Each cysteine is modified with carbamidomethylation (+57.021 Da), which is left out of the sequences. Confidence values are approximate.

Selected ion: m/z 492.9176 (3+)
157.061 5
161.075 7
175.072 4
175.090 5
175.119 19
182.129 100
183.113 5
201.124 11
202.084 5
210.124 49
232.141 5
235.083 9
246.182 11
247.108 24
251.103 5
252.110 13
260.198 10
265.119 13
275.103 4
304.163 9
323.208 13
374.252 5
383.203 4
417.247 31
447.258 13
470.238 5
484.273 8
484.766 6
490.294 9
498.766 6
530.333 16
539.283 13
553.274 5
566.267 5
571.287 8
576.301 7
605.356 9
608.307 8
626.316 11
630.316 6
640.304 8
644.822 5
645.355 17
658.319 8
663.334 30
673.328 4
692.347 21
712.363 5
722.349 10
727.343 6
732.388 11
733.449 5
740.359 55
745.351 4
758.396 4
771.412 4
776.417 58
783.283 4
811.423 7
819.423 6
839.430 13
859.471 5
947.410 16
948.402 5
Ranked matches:
1. RPESTSSSDIIER [0.99]
Modifications: none | Molecular formula: C59H101N19O25 | Precursor mass error: +6.3 ppm | Bond coverage: 10 of 12 | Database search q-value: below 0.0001
Peak assignments: {"y3": 417.247, "y1": 175.119, "y5": 645.355, "b9": 947.410, "y4": 530.333, "y6": 732.388, "y2": 304.163, "b6": 658.319, "b6-H2O": 640.304, "b5": 571.287, "b7-H2O": 727.343, "y7": 819.423, "b5-H2O": 553.274, "b4": 470.238, "b7": 745.351, "b3": 383.203}

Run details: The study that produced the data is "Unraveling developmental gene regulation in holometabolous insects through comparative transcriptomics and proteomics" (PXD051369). The sample comes from Bombyx mori. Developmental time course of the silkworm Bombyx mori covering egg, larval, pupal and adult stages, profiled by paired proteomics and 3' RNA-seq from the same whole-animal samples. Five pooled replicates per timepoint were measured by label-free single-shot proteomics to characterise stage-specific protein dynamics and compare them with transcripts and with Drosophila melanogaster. Cleavage enzyme: trypsin. The spectra come from Orbitrap Exploris 480, and fragmentation was by HCD.